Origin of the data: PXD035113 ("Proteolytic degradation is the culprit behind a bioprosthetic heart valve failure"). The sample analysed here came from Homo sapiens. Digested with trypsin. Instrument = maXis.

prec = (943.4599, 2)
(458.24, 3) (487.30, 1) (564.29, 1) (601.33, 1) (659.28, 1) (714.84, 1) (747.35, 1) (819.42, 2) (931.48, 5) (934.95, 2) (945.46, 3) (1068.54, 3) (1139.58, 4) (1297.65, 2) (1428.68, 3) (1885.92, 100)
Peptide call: PNFVMSAAHC(+57.02)VANVNVR, probable
Mods: carbamidomethylation on C10
Formula: C80H128N26O23S2
Monoisotopic mass: 1884.9087 Da
Error: -1.8 ppm
Share of listed intensity explained: 95%
Cleavages seen: 7 of 16
From protein: Neutrophil elastase (ELANE, P08246)
Location: 62-78
Organism: Homo sapiens
Specificity: one end was not made by the enzyme
Matched peaks:
458.24 → b4+
487.30 → y4+
601.33 → y5+
659.28 → b6-NH3+
714.84 → y13++
747.35 → b7+
931.48 → y8+
934.95 → p-NH3++
1068.54 → y9+
1139.58 → y10+
1297.65 → y12+
1428.68 → y13+
1885.92 → p+